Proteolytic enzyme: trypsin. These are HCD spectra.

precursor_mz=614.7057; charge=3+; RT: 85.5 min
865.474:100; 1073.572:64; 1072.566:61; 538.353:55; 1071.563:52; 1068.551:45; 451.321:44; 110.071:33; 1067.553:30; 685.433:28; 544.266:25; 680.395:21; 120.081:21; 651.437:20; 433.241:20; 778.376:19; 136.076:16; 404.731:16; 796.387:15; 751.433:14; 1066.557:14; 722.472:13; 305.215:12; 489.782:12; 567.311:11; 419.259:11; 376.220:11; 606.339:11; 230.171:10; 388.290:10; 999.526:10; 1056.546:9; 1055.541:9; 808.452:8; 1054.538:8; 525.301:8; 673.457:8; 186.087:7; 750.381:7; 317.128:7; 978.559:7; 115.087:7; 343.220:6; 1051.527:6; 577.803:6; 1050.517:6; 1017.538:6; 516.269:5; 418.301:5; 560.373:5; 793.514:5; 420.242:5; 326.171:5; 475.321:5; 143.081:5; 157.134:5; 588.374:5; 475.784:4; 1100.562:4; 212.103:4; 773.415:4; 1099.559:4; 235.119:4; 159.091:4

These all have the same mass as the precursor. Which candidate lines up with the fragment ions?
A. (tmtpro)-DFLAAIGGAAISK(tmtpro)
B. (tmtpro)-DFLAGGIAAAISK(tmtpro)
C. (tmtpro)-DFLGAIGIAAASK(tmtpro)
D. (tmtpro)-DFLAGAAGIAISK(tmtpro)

Answer B: (tmtpro)-DFLAGGIAAAISK(tmtpro). Matching b and y ions: 9 for A, 12 for B, 7 for C and 9 for D.

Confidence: near certain
Assignments: 120.081 (immonium F), 186.087 (internal-AGG), 305.215 (cleaved tag), 420.242 (b1), 451.321 (y1), 538.353 (y2), 567.311 (b2), 651.437 (y3), 680.395 (b3), 722.472 (y4), 751.433 (b4), 793.514 (y5), 808.452 (b5), 865.474 (b6), 978.559 (b7)